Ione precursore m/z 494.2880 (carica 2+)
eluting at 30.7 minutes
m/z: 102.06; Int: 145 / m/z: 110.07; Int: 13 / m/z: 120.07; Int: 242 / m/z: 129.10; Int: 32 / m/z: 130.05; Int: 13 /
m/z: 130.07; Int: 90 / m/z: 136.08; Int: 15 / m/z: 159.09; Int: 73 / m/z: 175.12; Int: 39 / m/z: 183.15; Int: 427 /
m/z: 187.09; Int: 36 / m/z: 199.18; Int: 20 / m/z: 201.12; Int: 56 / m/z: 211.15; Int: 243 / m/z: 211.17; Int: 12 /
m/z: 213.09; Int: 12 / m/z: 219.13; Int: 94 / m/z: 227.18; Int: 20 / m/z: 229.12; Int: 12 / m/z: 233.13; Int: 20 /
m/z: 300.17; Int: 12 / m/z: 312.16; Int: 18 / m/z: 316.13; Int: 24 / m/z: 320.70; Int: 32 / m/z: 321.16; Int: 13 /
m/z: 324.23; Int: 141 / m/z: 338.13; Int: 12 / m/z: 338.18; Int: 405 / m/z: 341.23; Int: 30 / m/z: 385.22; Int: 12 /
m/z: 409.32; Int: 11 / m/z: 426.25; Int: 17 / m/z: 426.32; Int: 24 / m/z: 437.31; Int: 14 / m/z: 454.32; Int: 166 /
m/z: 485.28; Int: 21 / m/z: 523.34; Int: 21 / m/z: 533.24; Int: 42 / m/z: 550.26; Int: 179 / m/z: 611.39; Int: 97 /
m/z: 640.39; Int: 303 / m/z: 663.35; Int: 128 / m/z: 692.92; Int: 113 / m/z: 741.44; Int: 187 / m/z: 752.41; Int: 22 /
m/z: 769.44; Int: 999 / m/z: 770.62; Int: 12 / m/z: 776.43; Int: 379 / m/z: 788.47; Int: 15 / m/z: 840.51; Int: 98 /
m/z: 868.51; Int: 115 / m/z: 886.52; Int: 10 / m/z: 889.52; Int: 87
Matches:
1. RAILWEVT (98%)
Chemical formula: C46H74N12O12; Calculated monoisotopic mass: 986.5549 Da; Mass error: +6.6 ppm; Explained intensity: 51%; Protein match: CO-methylating acetyl-CoA synthase corrinoid iron-sulfur protein small subunit /acetyl-CoA decarbonylase/synthase delta subunit (SAMN02745219_00977, A0A1M6DMW6); Protein positions: 272-279; Order not fixed by the main ion series: R1-I3
Fragment assignments: [(102.06, "y1-H2O"), (120.07, "y1"), (159.09, "imm. W"), (199.18, "int(IL-CO)"), (201.12, "y2-H2O"), (219.13, "y2"), (227.18, "int(IL)"), (229.12, "int(EV)"), (300.17, "int(LW)"), (316.13, "int(WE)"), (320.70, "b5++"), (341.23, "b3"), (385.22, "b6++"), (426.25, "b7-NH3++"), (426.32, "a4"), (454.32, "b4"), (485.28, "prec-H2O++"), (640.39, "b5"), (741.44, "a6"), (752.41, "b6-NH3"), (769.44, "b6"), (840.51, "a7"), (868.51, "b7")]

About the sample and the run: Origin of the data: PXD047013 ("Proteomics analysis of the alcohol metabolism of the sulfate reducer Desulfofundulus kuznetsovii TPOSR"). The biological material was derived from Desulfofundulus sp. TPOSR. Recorded for this sample: strain: TPOSR (DSM 110707); genome: GCF_011393055.1; material: cells; treatment: methanol (20 mM) as electron donor; time: mid-exponential phase. Digested with trypsin. Spectra were recorded on Orbitrap Exploris 480 using HCD fragmentation.